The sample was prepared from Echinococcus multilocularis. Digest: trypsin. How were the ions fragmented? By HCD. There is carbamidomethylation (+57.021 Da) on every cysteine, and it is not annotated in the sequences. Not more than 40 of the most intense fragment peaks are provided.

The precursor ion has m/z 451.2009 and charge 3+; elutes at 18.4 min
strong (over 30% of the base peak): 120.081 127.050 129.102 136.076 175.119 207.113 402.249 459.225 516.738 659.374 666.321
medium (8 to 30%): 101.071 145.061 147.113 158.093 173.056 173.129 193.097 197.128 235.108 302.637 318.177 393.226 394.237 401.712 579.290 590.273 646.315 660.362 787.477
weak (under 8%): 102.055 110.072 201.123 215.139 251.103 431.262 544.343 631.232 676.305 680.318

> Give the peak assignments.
[(102.055, "Imm-E"), (120.081, "Imm-F"), (145.061, "a2+"), (158.093, "y1-NH3+"), (173.056, "b2+"), (175.119, "y1+"), (401.712, "y7++"), (402.249, "y4+"), (459.225, "y8++"), (516.738, "y9++"), (590.273, "y10++"), (646.315, "y6+")]

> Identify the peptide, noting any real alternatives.
#1 GDFDDREDGGIR [0.99]

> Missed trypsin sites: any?
The sequence shows 1: after R6.

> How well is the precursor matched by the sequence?
The m/z should be 451.2006 in theory, so the error is +0.6 ppm.

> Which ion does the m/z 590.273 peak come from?
The peak at m/z 590.273 is assigned to y10++, which represents the last 10 residues (FDDREDGGIR), charge 2+.